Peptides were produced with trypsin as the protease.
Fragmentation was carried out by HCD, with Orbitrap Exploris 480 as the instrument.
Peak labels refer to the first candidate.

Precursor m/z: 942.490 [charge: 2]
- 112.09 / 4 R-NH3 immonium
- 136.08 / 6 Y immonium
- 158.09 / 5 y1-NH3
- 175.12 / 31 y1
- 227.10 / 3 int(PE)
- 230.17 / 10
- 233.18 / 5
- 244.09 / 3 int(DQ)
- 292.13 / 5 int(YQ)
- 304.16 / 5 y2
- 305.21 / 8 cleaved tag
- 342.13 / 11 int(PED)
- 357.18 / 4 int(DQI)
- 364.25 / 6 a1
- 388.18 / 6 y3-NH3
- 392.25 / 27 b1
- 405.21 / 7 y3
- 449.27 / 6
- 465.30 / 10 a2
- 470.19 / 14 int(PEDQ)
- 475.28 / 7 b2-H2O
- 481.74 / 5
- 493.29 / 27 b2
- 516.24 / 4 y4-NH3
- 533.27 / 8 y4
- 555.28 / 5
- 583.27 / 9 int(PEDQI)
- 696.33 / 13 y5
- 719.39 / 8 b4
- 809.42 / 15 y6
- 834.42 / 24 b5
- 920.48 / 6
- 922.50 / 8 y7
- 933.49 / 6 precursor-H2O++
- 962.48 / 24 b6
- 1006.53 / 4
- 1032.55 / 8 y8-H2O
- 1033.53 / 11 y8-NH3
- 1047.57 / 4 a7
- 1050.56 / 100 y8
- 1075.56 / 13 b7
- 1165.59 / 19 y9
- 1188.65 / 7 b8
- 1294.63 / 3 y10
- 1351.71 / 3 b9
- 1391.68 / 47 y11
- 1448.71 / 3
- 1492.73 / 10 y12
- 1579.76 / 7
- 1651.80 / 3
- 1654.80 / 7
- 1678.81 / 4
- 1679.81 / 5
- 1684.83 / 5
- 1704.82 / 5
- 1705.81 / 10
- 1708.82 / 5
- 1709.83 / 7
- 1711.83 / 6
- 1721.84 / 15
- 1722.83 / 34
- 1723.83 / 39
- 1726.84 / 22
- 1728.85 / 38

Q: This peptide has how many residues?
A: Length: 13 residues.

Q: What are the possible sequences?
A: [+304.2071]-STPEDQILYQTER - almost certain, 99%

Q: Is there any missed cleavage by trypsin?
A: None present.

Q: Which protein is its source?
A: Malectin (Mlec, Q6ZQI3), residues 90 to 102.

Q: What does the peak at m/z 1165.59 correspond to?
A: At m/z 1165.59 the ion is y9, which denotes the last 9 residues (DQILYQTER), charge 1+.